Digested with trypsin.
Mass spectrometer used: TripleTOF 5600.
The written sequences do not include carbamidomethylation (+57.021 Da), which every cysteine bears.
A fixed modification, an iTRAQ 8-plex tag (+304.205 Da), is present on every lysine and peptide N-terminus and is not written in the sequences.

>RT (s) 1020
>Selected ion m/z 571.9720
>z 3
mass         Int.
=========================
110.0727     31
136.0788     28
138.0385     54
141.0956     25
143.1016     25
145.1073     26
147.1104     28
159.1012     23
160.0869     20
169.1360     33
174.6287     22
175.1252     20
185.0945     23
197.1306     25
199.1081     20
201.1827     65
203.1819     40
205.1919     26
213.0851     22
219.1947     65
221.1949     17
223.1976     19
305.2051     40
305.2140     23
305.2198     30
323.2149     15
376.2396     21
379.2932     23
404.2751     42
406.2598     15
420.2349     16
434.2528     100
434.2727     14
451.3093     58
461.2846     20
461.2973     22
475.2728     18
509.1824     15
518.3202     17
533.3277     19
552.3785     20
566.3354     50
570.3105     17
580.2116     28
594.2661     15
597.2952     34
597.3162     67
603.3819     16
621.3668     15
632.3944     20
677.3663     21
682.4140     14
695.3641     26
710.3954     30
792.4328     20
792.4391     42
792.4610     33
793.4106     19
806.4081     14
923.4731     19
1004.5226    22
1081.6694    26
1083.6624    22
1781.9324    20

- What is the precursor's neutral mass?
  1712.894 Da, found by subtracting 1.00728 from the m/z and multiplying the difference by 3.

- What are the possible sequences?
  EYIPDPEDK
Confidence in the match: 0.99

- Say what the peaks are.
  406.2598 a(1), 434.2528 b(1), 451.3093 y(1), 566.3354 y(2), 597.3162 b(2), 677.3663 y(3)-H2O, 682.4140 a(3), 710.3954 b(3), 792.4391 y(4), 1004.5226 y(6)

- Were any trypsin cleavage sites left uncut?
  Count: 0.

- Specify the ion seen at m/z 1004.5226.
  Peak m/z 1004.5226 -> y(6): the last 6 residues (PDPEDK), charge 1+.